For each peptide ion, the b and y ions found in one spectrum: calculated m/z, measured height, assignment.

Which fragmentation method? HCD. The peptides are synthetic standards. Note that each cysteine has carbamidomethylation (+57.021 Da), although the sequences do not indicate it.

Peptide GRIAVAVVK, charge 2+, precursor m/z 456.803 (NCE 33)
147.1128 : 55 <y1>
214.1299 : 3 <b2>
246.1812 : 32 <y2>
284.6819 : 7 <b6^2+>
334.2161 : 2 <b7^2+>
345.2496 : 3 <y3>
398.2510 : 3 <b4>
416.2867 : 2 <y4>
497.3195 : 11 <b5>
515.3552 : 1 <y5>
568.3566 : 91 <b6>
586.3923 : 3 <y6>
667.4250 : 100 <b7>
699.4763 : 2 <y7>
766.4934 : 20 <b8>

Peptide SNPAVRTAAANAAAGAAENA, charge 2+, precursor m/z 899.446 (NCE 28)
202.0822 : 15 <b2>
204.0979 : 55 <y2>
299.1350 : 6 <b3>
333.1405 : 29 <y3>
370.1721 : 12 <b4>
404.1776 : 31 <y4>
469.2405 : 3 <b5>
470.2540 : 4 <b10^2+>
475.2147 : 8 <y5>
527.2755 : 16 <b11^2+>
532.2361 : 28 <y6>
562.7940 : 51 <b12^2+>
598.3126 : 54 <b13^2+>
603.2733 : 36 <y7>
625.3416 : 25 <b6>
633.8311 : 37 <b14^2+>
662.3419 : 100 <b15^2+>
674.3104 : 17 <y8>
697.8604 : 56 <b16^2+>
726.3893 : 8 <b7>
733.3790 : 21 <b17^2+>
745.3475 : 7 <y9>
797.4265 : 31 <b8>
797.9003 : 11 <b18^2+>
798.9081 : 18 <y18^2+>
854.9217 : 5 <b19^2+>
855.9295 : 2 <y19^2+>
859.3904 : 6 <y10>
868.4636 : 37 <b9>
930.4276 : 3 <y11>
939.5007 : 35 <b10>
1053.5436 : 30 <b11>
1124.5807 : 40 <b12>
1195.6178 : 77 <b13>
1266.6549 : 87 <b14>
1323.6764 : 24 <b15>
1329.6505 : 9 <y15>
1394.7135 : 52 <b16>
1428.7190 : 4 <y16>
1465.7506 : 31 <b17>
1594.7932 : 10 <b18>
1596.8088 : 4 <y18>

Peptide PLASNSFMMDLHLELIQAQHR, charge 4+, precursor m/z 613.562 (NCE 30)
175.1190 : 20 <y1>
211.1441 : 53 <b2>
220.6219 : 5 <y3^2+>
256.1404 : 5 <y4^2+>
282.1812 : 29 <b3>
312.1779 : 22 <y2>
320.1697 : 4 <y5^2+>
369.2133 : 7 <b4>
376.7117 : 4 <y6^2+>
415.5668 : 5 <y10^3+>
440.2365 : 27 <y3>
453.2615 : 16 <y11^3+>
511.2736 : 71 <y4>
554.3171 : 4 <y9^2+>
570.2882 : 36 <b6>
578.9641 : 5 <y14^3+>
622.8466 : 42 <y10^2+>
639.3322 : 100 <y5>
672.8074 : 7 <b12^2+>
679.3886 : 29 <y11^2+>
717.3566 : 18 <b7>
729.3494 : 7 <b13^2+>
736.9020 : 31 <y12^2+>
752.4162 : 18 <y6>
785.3963 : 4 <y20^3+>
793.8707 : 42 <b14^2+>
802.4223 : 56 <y13^2+>
850.4128 : 25 <b15^2+>
865.5002 : 27 <y7>
867.9426 : 82 <y14^2+>
941.4767 : 27 <y15^2+>
984.9927 : 15 <y16^2+>
994.5428 : 33 <y8>
1042.0143 : 7 <y17^2+>
1085.5303 : 7 <y18^2+>
1094.4645 : 7 <b10>
1107.6270 : 27 <y9>
1244.6858 : 7 <y10>

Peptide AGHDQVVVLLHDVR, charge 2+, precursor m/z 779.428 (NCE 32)
175.1190 : 18 <y1>
266.1248 : 38 <b3>
274.1874 : 100 <y2>
381.1517 : 49 <b4>
389.2143 : 10 <y3>
509.2103 : 40 <b5>
526.2732 : 21 <y4>
608.2787 : 44 <b6>
639.3573 : 26 <y5>
642.8384 : 2 <b12^2+>
707.3471 : 28 <b7>
715.3992 : 26 <y12^2+>
743.9099 : 4 <y13^2+>
752.4413 : 36 <y6>
806.4155 : 17 <b8>
851.5098 : 52 <y7>
919.4996 : 12 <b9>
950.5782 : 88 <y8>
1032.5836 : 7 <b10>
1049.6466 : 45 <y9>
1177.7052 : 38 <y10>
1284.6696 : 13 <b12>
1292.7321 : 41 <y11>
1383.7379 : 3 <b13>

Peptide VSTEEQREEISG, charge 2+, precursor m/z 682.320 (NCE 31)
163.0713 : 67 <y2>
187.1077 : 31 <b2>
276.1554 : 15 <y3>
480.2251 : 8 <b8^2+>
544.7463 : 44 <b9^2+>
546.2406 : 3 <b5>
601.2884 : 5 <b10^2+>
690.3417 : 12 <y6>
818.4003 : 19 <y7>
830.4003 : 4 <b7>
947.4429 : 31 <y8>
959.4429 : 9 <b8>
1076.4855 : 25 <y9>
1088.4855 : 100 <b9>
1177.5331 : 36 <y10>
1201.5696 : 32 <b10>
1264.5652 : 25 <y11>

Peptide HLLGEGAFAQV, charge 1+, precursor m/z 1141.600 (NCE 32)
246.1448 : 12 <y2>
251.1503 : 100 <b2>
364.2343 : 32 <b3>
421.2558 : 18 <b4>
464.2504 : 5 <y4>
550.2984 : 53 <b5>
607.3198 : 28 <b6>
678.3569 : 80 <b7>
778.3730 : 10 <y8>
825.4254 : 68 <b8>
891.4570 : 14 <y9>
896.4625 : 67 <b9>
1024.5210 : 48 <b10>

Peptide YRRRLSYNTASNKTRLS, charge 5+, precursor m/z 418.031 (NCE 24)
106.0499 : 7 <y1>
219.1339 : 2 <y2>
238.6450 : 7 <y4^2+>
278.1682 : 4 <b6^3+>
302.6925 : 12 <y5^2+>
326.5173 : 1 <y9^3+>
332.5226 : 2 <b7^3+>
359.7140 : 6 <y6^2+>
370.5370 : 15 <b8^3+>
375.2350 : 13 <y3>
403.2299 : 16 <y7^2+>
404.2195 : 32 <b9^3+>
427.8985 : 28 <b10^3+>
438.7485 : 12 <y8^2+>
456.9092 : 29 <b11^3+>
476.2827 : 100 <y4>
485.5914 : 2 <y13^3+>
489.2724 : 21 <y9^2+>
494.9235 : 33 <b12^3+>
537.6218 : 12 <b13^3+>
546.2938 : 2 <y10^2+>
555.3018 : 7 <b8^2+>
604.3777 : 10 <y5>
605.8256 : 2 <b9^2+>
641.3442 : 9 <b10^2+>
718.4206 : 4 <y6>

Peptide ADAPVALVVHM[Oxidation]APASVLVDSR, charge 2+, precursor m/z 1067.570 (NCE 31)
175.1190 : 18 <y1>
258.1085 : 9 <b3>
262.1510 : 100 <y2>
355.1612 : 17 <b4>
377.1779 : 25 <y3>
454.2296 : 31 <b5>
476.2463 : 15 <y4>
525.2667 : 30 <b6>
589.3304 : 24 <y5>
638.3508 : 47 <b7>
649.8297 : 25 <y12^2+>
699.3639 : 8 <y13^2+>
737.4192 : 55 <b8>
748.8981 : 10 <y14^2+>
805.4402 : 8 <y15^2+>
836.4876 : 21 <b9>
840.9587 : 12 <y16^2+>
939.0193 : 33 <y18^2+>
943.5208 : 89 <y9>
973.5466 : 33 <b10>
974.5378 : 47 <y19^2+>
1014.5579 : 87 <y10>
1120.5819 : 17 <b11>
1161.5933 : 50 <y11>
1191.6190 : 16 <b12>
1298.6521 : 70 <y12>
1397.7206 : 52 <y13>
1496.7889 : 27 <y14>
1609.8730 : 10 <y15>